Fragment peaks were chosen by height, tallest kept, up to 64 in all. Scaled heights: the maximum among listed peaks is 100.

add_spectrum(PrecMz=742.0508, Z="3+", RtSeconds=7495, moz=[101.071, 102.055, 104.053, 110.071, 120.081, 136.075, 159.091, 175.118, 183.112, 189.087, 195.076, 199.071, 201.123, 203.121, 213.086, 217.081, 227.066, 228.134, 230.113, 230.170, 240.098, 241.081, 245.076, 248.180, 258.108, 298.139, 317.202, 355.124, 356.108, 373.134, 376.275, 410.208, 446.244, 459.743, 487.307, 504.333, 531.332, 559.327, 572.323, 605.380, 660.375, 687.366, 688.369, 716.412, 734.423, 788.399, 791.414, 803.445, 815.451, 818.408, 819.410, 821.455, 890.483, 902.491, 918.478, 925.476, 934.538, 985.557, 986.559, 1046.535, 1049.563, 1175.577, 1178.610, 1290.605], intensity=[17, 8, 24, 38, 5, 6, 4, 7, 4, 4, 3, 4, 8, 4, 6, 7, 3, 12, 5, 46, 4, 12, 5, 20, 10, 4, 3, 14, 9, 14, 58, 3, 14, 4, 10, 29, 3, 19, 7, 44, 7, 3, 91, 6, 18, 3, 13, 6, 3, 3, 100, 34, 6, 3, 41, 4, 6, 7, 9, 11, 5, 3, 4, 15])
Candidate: (tmt)-SELEMVQEDLSETQK(tmt)
Confidence: 0.99
Formula: C88[13C]8H160N20[15N]2O35S | Theoretical neutral mass: 2223.1346 Da | Error: -1.8 ppm | Share of listed intensity explained: 81% | Backbone bonds with an ion: 14 of 14 | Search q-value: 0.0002 | Precursor neutral mass: 2223.131 Da
Assignments: Imm-Q (101.071), Imm-E (102.055), Imm-M (104.053), int. LS-H2O (183.112), int. SE-CO (189.087), int. SE-H2O (199.071), int. LS (201.123), int. SE (217.081), int. ED-H2O (227.066), int. VQ (228.134), int. TQ (230.113), whole tag (230.170), int. QE-H2O (240.098), int. ED (245.076), int. QE (258.108), b1 (317.202), int. QED-H2O (355.124), int. QED (373.134), y1 (376.275), b2 (446.244), y2-NH3 (487.307), y2 (504.333), a3 (531.332), b3 (559.327), y3 (605.380), a4 (660.375), b4 (688.369), y4-H2O (716.412), y4 (734.423), a5 (791.414), y5-H2O (803.445), b5 (819.410), y5 (821.455), a6 (890.483), b6 (918.478), y6 (934.538), b7 (1046.535), y7 (1049.563), b8 (1175.577), y8 (1178.610), b9 (1290.605)

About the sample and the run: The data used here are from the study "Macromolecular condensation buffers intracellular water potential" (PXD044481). Organism of origin: Mus musculus. Recorded for this sample: material: primary lung fibroblasts; tmt channels: control, hypoosmotic, hyperosmotic, low temperature, high temperature (duplicates) mixed in one run. Proteolysis was carried out with trypsin. Instrument = Q Exactive; fragmentation = HCD.